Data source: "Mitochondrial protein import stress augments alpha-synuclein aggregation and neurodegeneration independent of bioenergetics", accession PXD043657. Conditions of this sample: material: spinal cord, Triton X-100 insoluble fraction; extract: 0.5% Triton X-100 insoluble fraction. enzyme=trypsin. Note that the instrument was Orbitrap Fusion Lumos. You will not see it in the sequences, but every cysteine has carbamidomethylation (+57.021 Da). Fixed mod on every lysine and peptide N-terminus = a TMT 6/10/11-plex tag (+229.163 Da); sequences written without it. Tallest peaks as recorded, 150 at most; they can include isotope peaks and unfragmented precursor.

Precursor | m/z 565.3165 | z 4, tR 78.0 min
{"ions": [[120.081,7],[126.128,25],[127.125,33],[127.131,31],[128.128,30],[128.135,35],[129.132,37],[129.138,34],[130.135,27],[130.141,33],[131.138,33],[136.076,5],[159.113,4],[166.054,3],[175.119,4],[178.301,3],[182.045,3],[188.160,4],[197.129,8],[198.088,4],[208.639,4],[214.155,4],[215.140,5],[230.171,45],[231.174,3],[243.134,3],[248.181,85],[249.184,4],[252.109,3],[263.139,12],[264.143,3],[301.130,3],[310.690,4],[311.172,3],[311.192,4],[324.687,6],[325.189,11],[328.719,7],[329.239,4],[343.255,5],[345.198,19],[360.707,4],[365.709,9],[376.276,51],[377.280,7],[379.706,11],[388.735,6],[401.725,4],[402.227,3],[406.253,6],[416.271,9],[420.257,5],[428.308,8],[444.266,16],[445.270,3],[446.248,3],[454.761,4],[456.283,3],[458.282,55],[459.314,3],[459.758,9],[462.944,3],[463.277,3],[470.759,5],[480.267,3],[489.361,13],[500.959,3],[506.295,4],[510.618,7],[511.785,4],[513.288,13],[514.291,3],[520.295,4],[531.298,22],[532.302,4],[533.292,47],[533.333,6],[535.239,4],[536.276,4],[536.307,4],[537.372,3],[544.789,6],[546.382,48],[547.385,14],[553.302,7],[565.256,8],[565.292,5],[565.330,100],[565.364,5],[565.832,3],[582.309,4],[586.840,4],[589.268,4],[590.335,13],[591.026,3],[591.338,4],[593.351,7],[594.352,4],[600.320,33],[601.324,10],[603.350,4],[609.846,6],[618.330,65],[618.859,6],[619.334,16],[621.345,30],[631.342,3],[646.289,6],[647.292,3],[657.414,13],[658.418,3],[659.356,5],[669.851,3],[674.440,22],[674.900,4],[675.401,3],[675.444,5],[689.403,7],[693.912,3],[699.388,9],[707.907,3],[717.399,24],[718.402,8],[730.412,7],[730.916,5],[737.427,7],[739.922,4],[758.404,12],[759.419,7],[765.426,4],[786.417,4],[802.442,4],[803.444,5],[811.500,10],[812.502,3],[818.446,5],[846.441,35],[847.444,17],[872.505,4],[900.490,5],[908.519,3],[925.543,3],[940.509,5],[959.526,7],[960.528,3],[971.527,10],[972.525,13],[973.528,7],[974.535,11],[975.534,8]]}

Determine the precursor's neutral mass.
Taking the proton mass 1.00728 off the m/z and then multiplying by 4 gives 2257.237 Da.

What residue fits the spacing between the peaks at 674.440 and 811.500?
The difference is 137.060, which corresponds to histidine (H), residue mass 137.059.

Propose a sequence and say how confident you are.
DVSSVELLM[Oxidation]NNHQGIK
Certainty: 0.90

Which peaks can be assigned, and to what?
376.276 → y1+
489.361 → y2+
546.382 → y3+
674.440 → y4+
811.500 → y5+
406.253 → y5++
925.543 → y6+
463.277 → y6++
520.295 → y7++
345.198 → b1+
444.266 → b2+
531.298 → b3+
618.330 → b4+
717.399 → b5+
846.441 → b6+
959.526 → b7+
657.414 → y4-NH3+
908.519 → y6-NH3+
454.761 → y6-NH3++
511.785 → y7-NH3++
513.288 → b3-H2O+
600.320 → b4-H2O+
699.388 → b5-H2O+
416.271 → a2+
590.335 → a4+
689.403 → a5+
818.446 → a6+
230.171 → intact tag
126.128 → tag reporter
127.125 → tag reporter
127.131 → tag reporter
128.128 → tag reporter
128.135 → tag reporter
129.132 → tag reporter
129.138 → tag reporter
130.135 → tag reporter
130.141 → tag reporter
131.138 → tag reporter
231.174 → intact tag M+1
377.280 → y1+ M+1
445.270 → b2+ M+1
514.291 → b3-H2O+ M+1
532.302 → b3+ M+1
547.385 → y3+ M+1
591.338 → a4+ M+1
601.324 → b4-H2O+ M+1
619.334 → b4+ M+1
658.418 → y4-NH3+ M+1
675.444 → y4+ M+1
718.402 → b5+ M+1
812.502 → y5+ M+1
847.444 → b6+ M+1
960.528 → b7+ M+1